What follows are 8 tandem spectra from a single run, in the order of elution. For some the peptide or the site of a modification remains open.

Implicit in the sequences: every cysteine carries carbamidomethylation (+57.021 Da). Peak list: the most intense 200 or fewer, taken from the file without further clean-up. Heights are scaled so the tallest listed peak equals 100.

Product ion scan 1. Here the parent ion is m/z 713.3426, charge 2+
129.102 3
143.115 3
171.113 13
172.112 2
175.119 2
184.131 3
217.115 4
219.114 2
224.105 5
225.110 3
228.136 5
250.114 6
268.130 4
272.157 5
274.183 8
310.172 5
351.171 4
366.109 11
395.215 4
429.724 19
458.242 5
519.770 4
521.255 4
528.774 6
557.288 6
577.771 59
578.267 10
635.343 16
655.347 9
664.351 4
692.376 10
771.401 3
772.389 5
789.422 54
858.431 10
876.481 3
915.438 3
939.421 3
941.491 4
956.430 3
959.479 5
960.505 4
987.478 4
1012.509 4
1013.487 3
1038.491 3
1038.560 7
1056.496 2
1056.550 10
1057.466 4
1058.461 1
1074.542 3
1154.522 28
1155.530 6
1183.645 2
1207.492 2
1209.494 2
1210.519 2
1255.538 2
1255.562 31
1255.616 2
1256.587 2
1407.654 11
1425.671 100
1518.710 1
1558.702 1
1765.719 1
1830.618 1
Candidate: AVTPTS(ph)PGPYTVR
Probability correct: 99%
Mods: phosphorylation on S6
Formula: C60H97N16O22P
Monoisotopic mass: 1424.6701 Da
Cleavages seen: 9 of 12
Observed mass: 1424.671 Da
Identified fragments: y1 at 175.12, y2 at 274.18, y5 at 635.34, y6 at 692.38, y7 at 789.42, y7++ at 395.22, y8 at 956.43, y9 at 1057.47, y10 at 1154.52, y10++ at 577.77, y11 at 1255.56, b2 at 171.11, b3 at 272.16, y7-H2O at 771.40, y7-NH3 at 772.39, y8-H3PO4 at 858.43, y8-H3PO4++ at 429.72, y9-H3PO4 at 959.48, y10-H3PO4 at 1056.55, y10-H3PO4++ at 528.77, a2 at 143.12, p-H3PO4++ at 664.35, p at 1425.67, y10++ 13C at 578.27, y9 13C at 1058.46, y10 13C at 1155.53

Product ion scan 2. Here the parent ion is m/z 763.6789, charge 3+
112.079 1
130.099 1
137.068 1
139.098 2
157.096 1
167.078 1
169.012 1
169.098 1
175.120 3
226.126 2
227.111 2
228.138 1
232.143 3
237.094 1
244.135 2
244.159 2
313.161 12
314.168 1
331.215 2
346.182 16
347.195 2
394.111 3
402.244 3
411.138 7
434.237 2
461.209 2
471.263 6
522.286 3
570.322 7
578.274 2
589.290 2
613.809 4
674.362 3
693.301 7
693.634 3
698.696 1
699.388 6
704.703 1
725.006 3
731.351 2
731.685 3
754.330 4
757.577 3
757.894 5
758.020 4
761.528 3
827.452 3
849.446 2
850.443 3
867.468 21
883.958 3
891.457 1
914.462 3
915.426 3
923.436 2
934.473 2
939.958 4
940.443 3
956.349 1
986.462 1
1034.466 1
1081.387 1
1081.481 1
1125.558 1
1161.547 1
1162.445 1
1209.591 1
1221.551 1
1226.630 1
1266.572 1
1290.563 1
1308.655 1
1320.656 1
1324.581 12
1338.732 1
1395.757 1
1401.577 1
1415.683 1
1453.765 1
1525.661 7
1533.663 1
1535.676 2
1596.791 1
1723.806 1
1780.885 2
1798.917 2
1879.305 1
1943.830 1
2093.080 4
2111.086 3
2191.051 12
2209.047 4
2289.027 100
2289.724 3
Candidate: SRS(ph)PFVSNGSRS(ph)PPLVDGNR
Probability correct: 75%
Other contenders: S(ph)RSPFVSNGSRS(ph)PPLVDGNR (10%)
Positional isomers that this scan does not fully resolve.
Observed mass: 2288.015 Da
Identified fragments for the leading candidate: y1 at 175.12, y3 at 346.18, y4 at 461.21, y8 at 867.47, y8++ at 434.24, y9 at 1034.47, y14 at 1535.68, y17++ at 939.96, b3 at 411.14, b6 at 754.33, b17 at 1943.83, y8-H2O at 849.45, y8-NH3 at 850.44, y17-H3PO4 at 1780.89, b2-H2O at 226.13, b2-NH3 at 227.11, b3-H3PO4 at 313.16, b3-NH3 at 394.11, b12-H3PO4 at 1324.58, b17-H3PO4++ at 923.44, p at 2289.03

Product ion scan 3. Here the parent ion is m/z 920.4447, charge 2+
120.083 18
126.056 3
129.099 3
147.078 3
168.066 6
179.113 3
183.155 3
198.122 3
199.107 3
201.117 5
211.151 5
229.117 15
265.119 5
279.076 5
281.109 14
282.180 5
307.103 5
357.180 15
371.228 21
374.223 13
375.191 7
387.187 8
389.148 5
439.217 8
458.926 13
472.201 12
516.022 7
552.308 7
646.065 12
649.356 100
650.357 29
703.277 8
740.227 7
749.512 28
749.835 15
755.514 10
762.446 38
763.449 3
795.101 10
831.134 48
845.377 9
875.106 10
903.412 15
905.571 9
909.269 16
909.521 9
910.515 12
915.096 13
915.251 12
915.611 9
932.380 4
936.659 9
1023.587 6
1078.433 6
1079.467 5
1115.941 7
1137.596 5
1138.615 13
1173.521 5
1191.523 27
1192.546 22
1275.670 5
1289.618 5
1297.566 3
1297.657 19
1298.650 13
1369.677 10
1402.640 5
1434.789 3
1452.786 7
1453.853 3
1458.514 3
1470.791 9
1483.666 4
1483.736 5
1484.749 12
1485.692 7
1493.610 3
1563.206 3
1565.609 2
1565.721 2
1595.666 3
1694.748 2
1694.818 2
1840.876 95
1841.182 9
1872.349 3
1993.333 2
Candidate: DIQDACDLFLPLYEK
Probability correct: 99%
Mods: only the fixed ones
Formula: C83H126N18O27S
Monoisotopic mass: 1838.8761 Da
Cleavages seen: 10 of 14
Observed mass: 1838.875 Da
Identified fragments: y3 at 439.22, y4 at 552.31, y5 at 649.36, y6 at 762.45, y7 at 909.52, y10 at 1297.66, y12 at 1483.74, b2 at 229.12, b3 at 357.18, b4 at 472.20, b6 at 703.28, b9 at 1078.43, b10 at 1191.52, b10-H2O at 1173.52, int CDL at 389.15, imm F at 120.08, y5 13C at 650.36, y6 13C at 763.45, y10 13C at 1298.65

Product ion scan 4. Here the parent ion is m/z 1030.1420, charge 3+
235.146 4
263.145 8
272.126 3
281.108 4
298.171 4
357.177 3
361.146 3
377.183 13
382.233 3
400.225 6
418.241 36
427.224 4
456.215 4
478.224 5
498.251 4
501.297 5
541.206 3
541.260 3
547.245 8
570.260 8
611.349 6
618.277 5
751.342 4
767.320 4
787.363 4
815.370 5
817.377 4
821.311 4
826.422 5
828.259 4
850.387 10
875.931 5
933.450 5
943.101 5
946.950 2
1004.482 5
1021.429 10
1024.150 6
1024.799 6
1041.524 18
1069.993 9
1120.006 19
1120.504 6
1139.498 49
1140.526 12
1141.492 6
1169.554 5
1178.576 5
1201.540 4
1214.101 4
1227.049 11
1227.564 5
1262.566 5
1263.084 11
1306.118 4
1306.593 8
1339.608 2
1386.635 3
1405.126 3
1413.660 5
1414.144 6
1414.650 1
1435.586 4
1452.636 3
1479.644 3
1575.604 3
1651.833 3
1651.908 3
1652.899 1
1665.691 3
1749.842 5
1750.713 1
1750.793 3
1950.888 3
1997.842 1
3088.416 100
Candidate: VYNTSADVTMDAAPTVEAIPSTDAS(ph)PEKK
Probability correct: 75%
Other contenders: VYNTSADVTMDAAPTVEAIPST(ph)DASPEKK (10%); VYNTSADVTMDAAPTVEAIPS(ph)TDASPEKK (5%)
Positional isomers that this scan does not fully resolve.
Observed mass: 3087.404 Da
Identified fragments for the leading candidate: y4 at 501.30, y10 at 1139.50, y10++ at 570.26, y13 at 1452.64, y16 at 1749.84, y21++ at 1120.01, y22++ at 1169.55, y23++ at 1227.05, y24++ at 1262.57, y25++ at 1306.12, y27++ at 1413.66, b3 at 377.18, b4 at 478.22, b8 at 850.39, b13 at 1339.61, y10-H3PO4 at 1041.52, y12-NH3 at 1306.59, y16-H3PO4 at 1651.83, y16-H3PO4++ at 826.42, y27-NH3++ at 1405.13, b5-H2O at 547.25, b6-H2O at 618.28, a2 at 235.15, p-H2O+++ at 1024.15, p at 3088.42, y21++ 13C at 1120.50

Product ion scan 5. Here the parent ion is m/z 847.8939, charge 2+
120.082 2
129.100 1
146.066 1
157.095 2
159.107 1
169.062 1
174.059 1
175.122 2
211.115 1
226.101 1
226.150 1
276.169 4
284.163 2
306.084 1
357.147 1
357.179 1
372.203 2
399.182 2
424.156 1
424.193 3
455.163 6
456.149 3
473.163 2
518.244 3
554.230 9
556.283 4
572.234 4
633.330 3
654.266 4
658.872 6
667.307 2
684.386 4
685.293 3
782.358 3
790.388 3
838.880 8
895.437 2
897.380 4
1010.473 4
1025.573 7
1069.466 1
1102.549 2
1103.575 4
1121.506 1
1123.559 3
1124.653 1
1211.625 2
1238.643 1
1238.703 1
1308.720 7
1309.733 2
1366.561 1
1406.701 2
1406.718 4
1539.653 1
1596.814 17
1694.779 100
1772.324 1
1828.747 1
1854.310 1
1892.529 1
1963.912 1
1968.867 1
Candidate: (ac)-MDPSVLLDKPNS(ph)TR
Probability correct: 95%
Mods: acetylation on the N-terminus and phosphorylation on S12
Formula: C68H116N19O27PS
Monoisotopic mass: 1693.7746 Da
Cleavages seen: 10 of 13
Observed mass: 1693.773 Da
Identified fragments: y1 at 175.12, y2 at 276.17, y5 at 654.27, y6 at 782.36, y7 at 897.38, y8 at 1010.47, y9 at 1123.56, y12 at 1406.70, b1 at 174.06, b4 at 473.16, b5 at 572.23, y5-H3PO4 at 556.28, y6-H3PO4 at 684.39, y9-H3PO4 at 1025.57, y10-H3PO4 at 1124.65, y12-H3PO4 at 1308.72, b4-H2O at 455.16, b5-H2O at 554.23, b6-H2O at 667.31, b8-H2O at 895.44, a1 at 146.07, p-H2O++ at 838.88, p at 1694.78, int PSV at 284.16, y12-H3PO4 13C at 1309.73

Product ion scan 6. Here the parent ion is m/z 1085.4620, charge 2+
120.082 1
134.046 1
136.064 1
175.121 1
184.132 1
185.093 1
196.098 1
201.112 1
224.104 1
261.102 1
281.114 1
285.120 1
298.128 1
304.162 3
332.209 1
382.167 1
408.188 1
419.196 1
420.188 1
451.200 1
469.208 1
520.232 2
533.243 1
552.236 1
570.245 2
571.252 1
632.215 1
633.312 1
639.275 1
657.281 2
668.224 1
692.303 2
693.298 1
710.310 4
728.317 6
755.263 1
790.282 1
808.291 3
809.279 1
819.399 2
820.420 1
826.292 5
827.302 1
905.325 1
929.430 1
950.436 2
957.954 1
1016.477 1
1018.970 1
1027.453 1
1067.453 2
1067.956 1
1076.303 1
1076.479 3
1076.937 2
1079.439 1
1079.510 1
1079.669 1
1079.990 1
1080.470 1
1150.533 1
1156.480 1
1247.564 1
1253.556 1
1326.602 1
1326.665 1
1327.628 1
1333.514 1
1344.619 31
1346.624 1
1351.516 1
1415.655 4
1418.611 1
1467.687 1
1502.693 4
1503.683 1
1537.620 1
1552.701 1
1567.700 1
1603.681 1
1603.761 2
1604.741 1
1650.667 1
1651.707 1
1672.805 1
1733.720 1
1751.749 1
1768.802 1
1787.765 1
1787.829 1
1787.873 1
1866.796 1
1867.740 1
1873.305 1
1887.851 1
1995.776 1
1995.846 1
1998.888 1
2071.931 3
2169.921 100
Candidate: ASGS(ph)PSTSAPPAEMWLTDER
Probability correct: 75%
Other contenders: AS(ph)GSPSTSAPPAEMWLTDER (20%)
Positional isomers that this scan does not fully resolve.
Observed mass: 2168.909 Da
Identified fragments for the leading candidate: y1 at 175.12, y2 at 304.16, y3 at 419.20, y4 at 520.23, y5 at 633.31, y6 at 819.40, y7 at 950.44, y9 at 1150.53, y10 at 1247.56, y11 at 1344.62, y12 at 1415.66, y13 at 1502.69, y14 at 1603.76, y16 at 1787.83, b7 at 668.22, b8 at 755.26, b9 at 826.29, b14 at 1351.52, b15 at 1537.62, b16 at 1650.67, b17 at 1751.75, b19 at 1995.78, y11-H2O at 1326.60, b4-H3PO4 at 285.12, b5-H3PO4 at 382.17, b6-H3PO4 at 469.21, b7-H3PO4 at 570.25, b8-H3PO4 at 657.28, b9-H3PO4 at 728.32, b9-H2O at 808.29, b10-H2O at 905.33, b14-H3PO4 at 1253.56, b14-H2O at 1333.51, b16-H3PO4 at 1552.70, b17-H2O at 1733.72, b18-H3PO4 at 1768.80, p-NH3++ at 1076.94, b7-H3PO4 13C at 571.25, b9 13C at 827.30

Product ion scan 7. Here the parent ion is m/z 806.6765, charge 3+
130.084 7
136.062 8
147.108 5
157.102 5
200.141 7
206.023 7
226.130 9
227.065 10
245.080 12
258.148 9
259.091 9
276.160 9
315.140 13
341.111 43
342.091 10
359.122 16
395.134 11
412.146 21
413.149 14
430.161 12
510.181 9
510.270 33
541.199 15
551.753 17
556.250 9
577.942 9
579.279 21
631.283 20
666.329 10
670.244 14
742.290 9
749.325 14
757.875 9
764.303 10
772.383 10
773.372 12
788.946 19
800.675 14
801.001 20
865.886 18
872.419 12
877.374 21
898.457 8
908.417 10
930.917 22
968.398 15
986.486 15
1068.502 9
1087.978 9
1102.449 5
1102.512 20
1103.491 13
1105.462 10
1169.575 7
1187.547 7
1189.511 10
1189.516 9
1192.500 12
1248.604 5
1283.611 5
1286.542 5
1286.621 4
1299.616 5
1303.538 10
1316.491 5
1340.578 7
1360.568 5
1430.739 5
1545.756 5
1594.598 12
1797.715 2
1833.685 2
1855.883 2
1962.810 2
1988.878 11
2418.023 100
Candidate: EDNAEEANLENSPQLSS(ph)PHEK
Probability correct: 80%
Other contenders: EDNAEEANLENSPQLS(ph)SPHEK (20%)
Positional isomers that this scan does not fully resolve.
Observed mass: 2417.008 Da
Identified fragments for the leading candidate: y2 at 276.16, y4 at 510.27, y6 at 764.30, y7 at 877.37, y9 at 1102.51, y9++ at 551.75, y10 at 1189.52, y13++ at 773.37, y15++ at 865.89, y17 at 1988.88, b2 at 245.08, b3 at 359.12, b4 at 430.16, y1-NH3 at 130.08, y2-H2O at 258.15, y5-H3PO4 at 579.28, y6-H3PO4 at 666.33, y11-NH3 at 1286.54, b2-H2O at 227.07, b3-H2O at 341.11, b3-NH3 at 342.09, b4-H2O at 412.15, b5-H2O at 541.20, b6-H2O at 670.24, b9-H2O at 968.40, p-H2O+++ at 800.68, p at 2418.02

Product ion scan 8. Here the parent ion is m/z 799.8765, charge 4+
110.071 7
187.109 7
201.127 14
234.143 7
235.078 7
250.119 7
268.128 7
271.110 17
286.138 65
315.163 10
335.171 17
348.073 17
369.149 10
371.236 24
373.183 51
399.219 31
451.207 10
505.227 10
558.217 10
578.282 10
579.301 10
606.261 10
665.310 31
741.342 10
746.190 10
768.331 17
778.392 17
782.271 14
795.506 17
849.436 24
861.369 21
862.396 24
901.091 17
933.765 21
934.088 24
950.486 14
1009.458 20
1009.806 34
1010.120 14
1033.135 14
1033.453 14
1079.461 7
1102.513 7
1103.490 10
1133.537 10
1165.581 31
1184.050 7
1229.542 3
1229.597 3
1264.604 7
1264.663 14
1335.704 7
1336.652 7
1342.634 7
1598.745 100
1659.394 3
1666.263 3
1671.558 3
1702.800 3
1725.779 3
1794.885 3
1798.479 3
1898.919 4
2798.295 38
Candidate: VADIPPAS(ph)PKHDVSDDHAVSQTALSTENSK
Probability correct: 70%
Other contenders: VADIPPASPKHDVS(ph)DDHAVSQTALSTENSK (20%)
Positional isomers that this scan does not fully resolve.
Observed mass: 3195.477 Da
Identified fragments for the leading candidate: y2 at 234.14, y5 at 578.28, y6 at 665.31, y7 at 778.39, y8 at 849.44, y9 at 950.49, y11 at 1165.58, y12 at 1264.66, y13 at 1335.70, y16 at 1702.80, y25+++ at 901.09, y26 at 2798.30, y28+++ at 1009.46, y29+++ at 1033.14, b3 at 286.14, b4 at 399.22, b3-H2O at 268.13, p++ at 1598.75, imm H at 110.07

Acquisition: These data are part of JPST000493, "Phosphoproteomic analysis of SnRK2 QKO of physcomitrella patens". Sample conditions: organism: Physcomitrella patens. The protein sample was treated with trypsin for digestion. Instrument = TripleTOF 5600.